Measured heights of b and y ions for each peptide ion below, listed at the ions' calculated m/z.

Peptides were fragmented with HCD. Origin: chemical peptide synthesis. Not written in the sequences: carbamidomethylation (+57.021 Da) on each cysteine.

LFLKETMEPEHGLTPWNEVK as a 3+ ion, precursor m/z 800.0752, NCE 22
147.113 147 y1
246.181 228 y2
261.160 318 b2
374.244 118 b3
590.809 459 y10^2+
678.337 475 b11^2+
703.857 665 y12^2+
706.848 231 b12^2+
768.378 146 y13^2+
772.399 999 y6
813.913 411 b14^2+
873.446 232 y7
884.422 214 y15^2+
948.943 384 y16^2+
992.512 343 b8
1012.991 420 y17^2+
1043.552 278 y9
1069.533 222 y18^2+
1077.022 239 b18^2+
1126.556 185 b19^2+
1218.608 173 b10

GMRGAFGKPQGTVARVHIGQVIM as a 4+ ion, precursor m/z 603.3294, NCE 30
150.058 213 y1
263.142 103 y2
345.170 5 b3
403.211 10 b8^2+
451.737 8 b9^2+
473.229 3 b5
515.766 5 b10^2+
538.628 3 b16^3+
544.277 3 b11^2+
584.314 59 b17^3+
594.801 7 b12^2+
620.297 7 b6
622.009 53 b18^3+
641.016 104 b19^3+
644.335 7 b13^2+
646.696 31 y18^3+
660.375 4 y6
677.319 15 b7
683.702 999 b20^3+
716.725 729 b21^3+
754.420 81 b22^3+
757.904 5 b15^2+
803.448 5 y15^2+
805.414 44 b8
807.438 9 b16^2+
875.968 18 b17^2+
932.510 6 b18^2+
961.021 9 b19^2+
1025.050 18 b20^2+
1074.584 5 b21^2+

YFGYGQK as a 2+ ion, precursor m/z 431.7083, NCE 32
147.113 126 y1
275.171 70 y2
311.139 67 b2
332.193 355 y3
350.177 7 y6^2+
368.160 63 b3
495.256 146 y4
552.278 999 y5
699.346 561 y6